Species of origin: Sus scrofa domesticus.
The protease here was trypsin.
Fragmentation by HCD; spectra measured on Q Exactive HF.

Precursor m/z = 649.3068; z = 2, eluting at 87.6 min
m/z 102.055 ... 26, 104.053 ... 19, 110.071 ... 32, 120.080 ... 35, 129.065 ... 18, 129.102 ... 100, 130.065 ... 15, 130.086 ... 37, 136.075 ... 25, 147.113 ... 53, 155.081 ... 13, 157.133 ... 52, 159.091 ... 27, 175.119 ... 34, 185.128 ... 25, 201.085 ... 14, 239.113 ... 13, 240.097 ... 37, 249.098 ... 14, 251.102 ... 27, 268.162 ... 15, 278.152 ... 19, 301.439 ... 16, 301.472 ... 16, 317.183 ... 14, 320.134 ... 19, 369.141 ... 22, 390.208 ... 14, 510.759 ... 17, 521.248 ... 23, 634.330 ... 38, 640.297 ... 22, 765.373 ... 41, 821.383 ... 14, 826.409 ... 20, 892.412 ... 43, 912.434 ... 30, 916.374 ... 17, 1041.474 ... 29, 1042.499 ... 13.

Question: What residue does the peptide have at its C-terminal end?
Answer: R, arginine.

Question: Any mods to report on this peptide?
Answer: None.

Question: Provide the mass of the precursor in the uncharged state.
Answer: (m/z − 1.00728) × 2 = 1296.599 Da.

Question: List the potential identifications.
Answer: QQEFMLMNTR
Probability: 0.99
Other contenders: n/a

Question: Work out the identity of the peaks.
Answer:
E immonium: 102.055
M immonium: 104.053
F immonium: 120.080
y1: 175.119
b2-H2O: 239.113
b2-NH3: 240.097
b3-NH3: 369.141
y3: 390.208
y4: 521.248
y5: 634.330
precursor-H2O^2: 640.297
y6: 765.373
y7: 912.434
y8: 1041.474

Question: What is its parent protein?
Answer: Plasminogen receptor with a C-terminal lysine (PLGRKT, A0A8D0JQ42), residues 16 to 25.

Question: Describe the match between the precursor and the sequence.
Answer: Calc. m/z 649.3050, error +2.7 ppm.